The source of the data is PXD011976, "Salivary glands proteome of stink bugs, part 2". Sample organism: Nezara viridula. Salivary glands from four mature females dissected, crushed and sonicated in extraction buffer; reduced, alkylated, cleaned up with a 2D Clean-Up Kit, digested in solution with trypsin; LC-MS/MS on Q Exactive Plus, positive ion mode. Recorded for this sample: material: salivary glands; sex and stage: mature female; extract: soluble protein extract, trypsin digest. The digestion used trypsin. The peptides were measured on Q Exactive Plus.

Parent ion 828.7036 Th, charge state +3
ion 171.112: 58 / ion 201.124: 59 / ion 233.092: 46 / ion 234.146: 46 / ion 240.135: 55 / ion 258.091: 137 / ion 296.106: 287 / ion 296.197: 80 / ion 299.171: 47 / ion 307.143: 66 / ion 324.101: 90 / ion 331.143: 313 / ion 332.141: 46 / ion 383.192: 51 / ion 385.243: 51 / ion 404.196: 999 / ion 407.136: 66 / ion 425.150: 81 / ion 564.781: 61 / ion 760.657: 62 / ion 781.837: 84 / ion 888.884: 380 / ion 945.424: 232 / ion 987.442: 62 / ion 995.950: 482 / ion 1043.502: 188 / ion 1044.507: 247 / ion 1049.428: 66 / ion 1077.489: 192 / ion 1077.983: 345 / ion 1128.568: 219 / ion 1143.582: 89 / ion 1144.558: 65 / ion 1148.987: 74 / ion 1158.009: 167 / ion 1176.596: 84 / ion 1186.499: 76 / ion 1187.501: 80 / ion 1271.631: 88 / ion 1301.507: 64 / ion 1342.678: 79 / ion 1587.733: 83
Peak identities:
ion	m/z
y2	307.143
y3	404.196
y8	1049.428
y9	1186.499
y10	1301.507
y14^2+	888.884
y15^2+	945.424
y16^2+	995.950
y17^2+	1077.489
b2	171.112
b3	331.143
y16-NH3^2+	987.442
y18-NH3^2+	1148.987
internal-LS	201.124
internal-PC[+57.0215]	258.091
internal-C[+57.0215]Y-CO	296.106
internal-C[+57.0215]Y	324.101
internal-C[+57.0215]YT-H2O	407.136
internal-C[+57.0215]YT	425.150
y17^2+ 13C	1077.983
y9 13C	1187.501
Call: GLC[+57.0215]YTLSQFLDHDNTWEPC[+57.0215]K - secure, 99%
Modifications: carbamidomethylation on C3 and carbamidomethylation on C19
Formula: C109H158N28O35S2
Matched intensity: 68%
Protein: Integrin alpha-PS1 (NEZAVI_LOCUS7006, A0A9P0H839)
Species: Nezara viridula
Neutral mass: 2483.089 Da